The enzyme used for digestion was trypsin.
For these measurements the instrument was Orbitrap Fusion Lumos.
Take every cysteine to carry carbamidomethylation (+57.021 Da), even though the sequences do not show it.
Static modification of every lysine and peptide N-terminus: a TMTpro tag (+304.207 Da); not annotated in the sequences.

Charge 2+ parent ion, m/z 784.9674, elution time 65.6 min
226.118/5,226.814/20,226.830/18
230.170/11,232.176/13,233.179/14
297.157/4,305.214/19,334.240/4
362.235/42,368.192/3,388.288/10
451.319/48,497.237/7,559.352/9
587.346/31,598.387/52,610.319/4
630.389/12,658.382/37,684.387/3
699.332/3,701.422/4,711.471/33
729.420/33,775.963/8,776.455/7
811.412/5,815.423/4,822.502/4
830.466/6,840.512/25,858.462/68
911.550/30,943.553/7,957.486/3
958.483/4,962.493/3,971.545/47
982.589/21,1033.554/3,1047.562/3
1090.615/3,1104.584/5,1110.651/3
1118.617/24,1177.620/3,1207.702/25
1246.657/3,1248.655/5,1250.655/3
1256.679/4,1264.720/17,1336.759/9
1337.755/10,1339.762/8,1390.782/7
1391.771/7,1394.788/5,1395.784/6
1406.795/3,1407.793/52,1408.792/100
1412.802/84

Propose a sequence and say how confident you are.
* GPQAAEIFK, probability 99%

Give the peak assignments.
PQ internal at 226.118 | PQA internal at 297.157 | intact tag at 305.214 | a1 at 334.240 | b1 at 362.235 | PQAA internal at 368.192 | y1 at 451.319 | PQAAE internal at 497.237 | a3 at 559.352 | b3 at 587.346 | y2 at 598.387 | PQAAEI internal at 610.319 | a4 at 630.389 | b4 at 658.382 | a5 at 701.422 | y3 at 711.471 | b5 at 729.420 | prec-H2O²⁺ at 775.963 | prec-NH3²⁺ at 776.455 | y4-H2O at 822.502 | a6 at 830.466 | y4 at 840.512 | b6 at 858.462 | y5 at 911.550 | a7 at 943.553 | b7 at 971.545 | y6 at 982.589 | a8 at 1090.615 | y7 at 1110.651 | b8 at 1118.617 | y8 at 1207.702

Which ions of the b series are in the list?
b1, b3, b4, b5, b6, b7 and b8.

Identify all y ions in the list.
y1, y2, y3, y4, y5, y6, y7 and y8.

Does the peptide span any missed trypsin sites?
No.